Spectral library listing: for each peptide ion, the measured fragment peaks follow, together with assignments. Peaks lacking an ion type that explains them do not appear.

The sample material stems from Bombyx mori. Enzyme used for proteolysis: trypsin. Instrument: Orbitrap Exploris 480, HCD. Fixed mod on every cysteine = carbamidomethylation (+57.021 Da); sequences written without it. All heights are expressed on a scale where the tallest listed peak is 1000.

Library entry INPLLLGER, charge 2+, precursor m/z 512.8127
158.093 = 46 (y1-NH3)
175.120 = 242 (y1)
183.150 = 410 (internal PL-CO)
199.181 = 176 (internal LL-CO)
200.140 = 102 (a2)
211.109 = 146 (b2-NH3)
211.146 = 246 (internal PL)
212.105 = 44 (internal NP)
227.176 = 67 (internal LL)
228.135 = 256 (b2)
308.163 = 43 (b3-NH3)
324.229 = 114 (internal PLL)
361.184 = 187 (y3)
399.250 = 217 (y7(2+))
457.243 = 46 (y4-NH3)
474.270 = 335 (y4)
587.353 = 619 (y5)
700.438 = 260 (y6)
797.492 = 1000 (y7)
911.542 = 61 (y8)
Est. probability: 0.99

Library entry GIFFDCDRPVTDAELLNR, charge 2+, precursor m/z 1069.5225
158.092 = 75 (y1-NH3)
171.114 = 74 (b2)
175.119 = 639 (y1)
272.136 = 218 (y2-NH3)
289.163 = 98 (y2)
318.182 = 175 (b3)
385.221 = 68 (y3-NH3)
515.332 = 322 (y4)
642.360 = 635 (y11(2+))
642.860 = 929 (y11(2+)+i)
715.412 = 1000 (y6)
779.890 = 367 (y13(2+))
931.488 = 81 (y8)
932.492 = 85 (y8+i)
1011.432 = 123 (b8)
1127.609 = 392 (y10)
1128.610 = 492 (y10+i)
1423.643 = 345 (b12)
1623.731 = 93 (b14)
Est. probability: 0.99

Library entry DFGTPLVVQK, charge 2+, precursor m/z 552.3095
120.081 = 319 (immonium F)
129.103 = 177 (y1-H2O)
130.087 = 136 (y1-NH3)
147.113 = 268 (y1)
159.077 = 60 (internal GT)
183.150 = 70 (internal PL-CO)
211.145 = 171 (internal PL)
235.108 = 1000 (a2)
257.162 = 68 (y2-H2O)
258.146 = 124 (y2-NH3)
263.103 = 296 (b2)
275.171 = 103 (y2)
310.214 = 220 (internal PLV)
320.126 = 174 (b3)
342.227 = 39 (y6(2+))
374.242 = 158 (y3)
409.281 = 61 (internal PLVV)
412.256 = 53 (y8-H2O(2+))
473.308 = 96 (y4)
586.393 = 46 (y5)
683.446 = 346 (y6)
841.517 = 117 (y8)
Est. probability: 0.99

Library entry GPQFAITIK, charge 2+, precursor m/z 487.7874
120.081 = 566 (immonium F)
127.087 = 1000 (a2)
129.103 = 322 (y1-H2O)
130.087 = 270 (y1-NH3)
147.113 = 518 (y1)
155.082 = 486 (b2)
260.198 = 237 (y2)
283.142 = 131 (b3)
361.246 = 304 (y3)
433.244 = 124 (internal FAIT)
459.276 = 111 (y8(2+))
474.330 = 139 (y4)
545.367 = 234 (y5)
692.436 = 481 (y6)
803.468 = 348 (y7-NH3)
820.495 = 254 (y7)
Est. probability: 0.99

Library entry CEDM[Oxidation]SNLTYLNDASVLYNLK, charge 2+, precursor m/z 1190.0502
260.198 = 288 (y2)
262.087 = 243 (a2)
263.069 = 194 (internal DM[Oxidation])
278.115 = 167 (internal YN)
290.082 = 331 (b2)
357.217 = 192 (y3-NH3)
374.241 = 681 (y3)
391.200 = 247 (internal YLN)
405.109 = 793 (b3)
537.305 = 902 (y4)
552.144 = 405 (b4)
621.164 = 170 (b5-H2O)
639.175 = 150 (b5)
650.391 = 1000 (y5)
735.210 = 188 (b6-H2O)
736.193 = 162 (b6-NH3)
749.459 = 293 (y6)
753.219 = 191 (b6)
802.301 = 167 (b7-CH4SO)
836.493 = 420 (y7)
849.275 = 239 (b7-NH3)
866.304 = 298 (b7)
907.529 = 447 (y8)
949.341 = 159 (b8-H2O)
950.323 = 166 (b8-NH3)
1022.558 = 361 (y9)
1136.598 = 827 (y10)
1249.686 = 886 (y11)
1412.751 = 817 (y12)
1513.796 = 968 (y13)
1626.888 = 309 (y14)
1740.941 = 179 (y15)
1827.964 = 185 (y16)
Est. probability: 0.99

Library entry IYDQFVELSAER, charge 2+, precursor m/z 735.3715
175.119 = 233 (y1)
201.124 = 35 (internal LS)
229.119 = 74 (internal VE)
244.093 = 227 (internal DQ)
249.161 = 793 (a2)
251.103 = 38 (internal YD-CO)
276.134 = 41 (internal QF)
277.156 = 290 (b2)
279.098 = 99 (internal YD)
304.162 = 41 (y2)
375.201 = 101 (y3)
391.161 = 112 (internal DQF)
392.183 = 155 (b3)
407.157 = 169 (internal YDQ)
462.231 = 287 (y4)
520.243 = 48 (b4)
530.775 = 54 (y9-H2O(2+))
554.227 = 72 (internal YDQF)
575.317 = 345 (y5)
667.317 = 47 (b5)
686.352 = 58 (y6-H2O)
704.359 = 675 (y6)
803.428 = 880 (y7)
950.497 = 773 (y8)
1061.530 = 203 (y9-NH3)
1078.556 = 357 (y9)
1175.573 = 37 (y10-H2O)
1176.563 = 72 (y10-NH3)
1193.583 = 1000 (y10)
1356.648 = 232 (y11)
Est. probability: 0.99